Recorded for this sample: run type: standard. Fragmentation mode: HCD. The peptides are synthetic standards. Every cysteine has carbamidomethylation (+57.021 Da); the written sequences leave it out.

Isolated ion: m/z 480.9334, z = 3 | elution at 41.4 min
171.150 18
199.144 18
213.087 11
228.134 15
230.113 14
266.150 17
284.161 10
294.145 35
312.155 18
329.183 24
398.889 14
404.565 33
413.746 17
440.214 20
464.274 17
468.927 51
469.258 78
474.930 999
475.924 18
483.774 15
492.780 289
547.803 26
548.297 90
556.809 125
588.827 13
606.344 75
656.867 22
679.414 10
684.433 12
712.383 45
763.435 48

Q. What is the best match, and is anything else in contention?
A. QTVQGTFSKLFGK, 99%

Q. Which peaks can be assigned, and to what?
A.
* 679.414 = y6
* 413.746 = y7²⁺
* 464.274 = y8²⁺
* 492.780 = y9²⁺
* 556.809 = y10²⁺
* 606.344 = y11²⁺
* 404.565 = y11³⁺
* 656.867 = y12²⁺
* 230.113 = b2
* 329.183 = b3
* 483.774 = y9-H2O²⁺
* 547.803 = y10-H2O²⁺
* 548.297 = y10-NH3²⁺
* 213.087 = b2-NH3
* 312.155 = b3-NH3
* 440.214 = b4-NH3
* 474.930 = p-H2O³⁺
* 228.134 = internal VQ